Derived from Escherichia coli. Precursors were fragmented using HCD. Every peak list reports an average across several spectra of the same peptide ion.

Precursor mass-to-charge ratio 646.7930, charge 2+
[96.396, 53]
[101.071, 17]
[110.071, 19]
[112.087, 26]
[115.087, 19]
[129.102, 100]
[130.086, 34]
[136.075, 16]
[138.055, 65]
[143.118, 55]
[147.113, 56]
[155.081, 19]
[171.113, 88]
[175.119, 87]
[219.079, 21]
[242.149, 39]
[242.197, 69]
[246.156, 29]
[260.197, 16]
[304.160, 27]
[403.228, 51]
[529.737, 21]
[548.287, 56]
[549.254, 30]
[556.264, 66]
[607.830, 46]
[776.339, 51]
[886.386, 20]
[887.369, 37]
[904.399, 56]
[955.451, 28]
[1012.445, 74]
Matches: {"VAAM[Oxidation]QEEDVER": "99%"}
Modifications: oxidation on M4
Elemental formula: C51H85N15O22S
Calculated monoisotopic mass: 1291.5714 Da
From protein: DNA-3-methyladenine glycosylase 1 (tag, P05100)
Residues: 68-78
Protein's organism: Escherichia coli
Fragment ions:
m/z 175.119: y1
m/z 304.160: y2
m/z 403.228: y3
m/z 776.339: y6
m/z 904.399: y7
m/z 171.113: b2
m/z 242.149: b3
m/z 886.386: y7-H2O
m/z 887.369: y7-NH3
m/z 143.118: a2
m/z 101.071: immonium Q
m/z 112.087: immonium R-NH3